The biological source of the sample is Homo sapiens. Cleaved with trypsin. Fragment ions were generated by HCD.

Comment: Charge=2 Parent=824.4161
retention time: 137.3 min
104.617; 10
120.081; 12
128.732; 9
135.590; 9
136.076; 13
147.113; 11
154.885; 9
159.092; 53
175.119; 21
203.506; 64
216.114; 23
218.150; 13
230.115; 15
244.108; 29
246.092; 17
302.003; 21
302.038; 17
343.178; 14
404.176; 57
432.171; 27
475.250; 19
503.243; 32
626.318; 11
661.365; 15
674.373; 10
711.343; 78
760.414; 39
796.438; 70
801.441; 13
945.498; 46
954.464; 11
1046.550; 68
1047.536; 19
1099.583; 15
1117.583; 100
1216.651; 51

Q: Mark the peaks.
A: 147.113 -> y1 +K | 218.150 -> y2 +A | 475.250 -> y4 +EQ | 801.441 -> y7 +LNV | 945.498 -> y9 +GS | 1046.550 -> y10 +T | 1117.583 -> y11 +A | 1216.651 -> y12 +V | 246.092 -> b3 +GMG | 432.171 -> b4 +W | 1099.583 -> y11-H2O | 404.176 -> a4 | 216.114 -> int. GW-CO | 230.115 -> int. ATG | 244.108 -> int. GW | 343.178 -> int. GWV | 159.092 -> immonium W

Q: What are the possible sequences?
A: GMGWVATGSLNVEQAK
Confidence in the match: 99%